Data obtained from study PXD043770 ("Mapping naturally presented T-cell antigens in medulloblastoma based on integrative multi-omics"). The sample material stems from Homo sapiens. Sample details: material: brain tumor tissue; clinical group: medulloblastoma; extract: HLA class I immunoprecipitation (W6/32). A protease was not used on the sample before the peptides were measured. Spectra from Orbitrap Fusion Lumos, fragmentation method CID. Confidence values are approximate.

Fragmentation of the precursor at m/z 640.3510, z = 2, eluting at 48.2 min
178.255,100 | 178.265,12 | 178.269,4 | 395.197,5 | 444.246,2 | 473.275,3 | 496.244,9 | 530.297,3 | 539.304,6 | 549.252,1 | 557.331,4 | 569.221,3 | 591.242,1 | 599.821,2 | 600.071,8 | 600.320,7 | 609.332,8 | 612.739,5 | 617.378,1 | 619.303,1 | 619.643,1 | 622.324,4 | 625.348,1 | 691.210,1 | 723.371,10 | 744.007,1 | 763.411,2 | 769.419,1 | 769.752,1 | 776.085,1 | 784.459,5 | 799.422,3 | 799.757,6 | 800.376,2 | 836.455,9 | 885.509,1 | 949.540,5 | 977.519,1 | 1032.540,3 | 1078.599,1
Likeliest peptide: TTQIINITM(+15.99)TK, 99%
Mods: oxidation on M9; Molecular formula: C54H98N14O19S; Monoisotopic mass: 1278.6853 Da; Mass error: +1.6 ppm; Intensity explained: 29%; Protein: Nuclear mitotic apparatus protein 1 (NUMA1, Q14980); Position in protein: 1811-1821; Protein's organism: Homo sapiens; Precursor neutral mass: 1278.687 Da; Order not fixed by the main ion series: T10-K11
Peak labels: y6 = 723.371, y7 = 836.455, y4 = 496.244, y5 = 609.332, y9(2+) = 539.304, y8 = 949.540, b7 = 784.459, y3 = 395.197, b5 = 557.331, y9-H2O(2+) = 530.297, b9 = 1032.540, b4 = 444.246, b8 = 885.509